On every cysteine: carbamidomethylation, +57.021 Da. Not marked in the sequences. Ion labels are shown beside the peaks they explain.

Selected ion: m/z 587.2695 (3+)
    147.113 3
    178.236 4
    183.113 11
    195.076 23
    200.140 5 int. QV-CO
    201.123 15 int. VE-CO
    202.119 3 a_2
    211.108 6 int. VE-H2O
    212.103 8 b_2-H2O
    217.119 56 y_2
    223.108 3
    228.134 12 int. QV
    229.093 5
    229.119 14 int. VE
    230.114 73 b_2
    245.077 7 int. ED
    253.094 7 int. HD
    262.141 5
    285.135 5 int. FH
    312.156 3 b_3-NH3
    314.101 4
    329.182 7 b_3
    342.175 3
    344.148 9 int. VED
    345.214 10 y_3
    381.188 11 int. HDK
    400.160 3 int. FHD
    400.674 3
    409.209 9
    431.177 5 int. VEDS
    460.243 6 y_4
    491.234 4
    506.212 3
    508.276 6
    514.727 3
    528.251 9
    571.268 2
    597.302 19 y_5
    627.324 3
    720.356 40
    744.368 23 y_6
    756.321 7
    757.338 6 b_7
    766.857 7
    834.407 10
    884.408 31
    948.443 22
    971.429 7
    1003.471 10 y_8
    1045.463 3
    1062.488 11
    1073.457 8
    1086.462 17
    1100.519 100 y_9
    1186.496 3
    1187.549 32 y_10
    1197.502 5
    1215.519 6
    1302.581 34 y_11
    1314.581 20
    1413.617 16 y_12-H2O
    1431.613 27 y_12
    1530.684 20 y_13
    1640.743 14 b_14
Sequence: TQVEDSPCVFHDKPT (secure)
Modifications: only the fixed ones
Molecular formula: C75H114N20O27S
Calculated monoisotopic mass: 1758.7883 Da
Bond coverage: 12 of 14
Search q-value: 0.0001
Observed mass: 1758.787 Da

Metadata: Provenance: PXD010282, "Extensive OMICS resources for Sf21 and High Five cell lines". Species in the dataset: Spodoptera frugiperda and Trichoplusia ni. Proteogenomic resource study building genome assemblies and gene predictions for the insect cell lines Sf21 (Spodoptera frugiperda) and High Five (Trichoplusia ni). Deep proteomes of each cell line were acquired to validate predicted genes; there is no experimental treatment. The sample: strain: High Five; material: cells; extract: tryptic peptides, high pH reversed-phase prefractionated; method: MaxQuant Andromeda peak list, HCD FTMS. Protein digestion was performed with trypsin. The peak lists were processed by MaxQuant, which moves fragments of known charge to their 1+ m/z.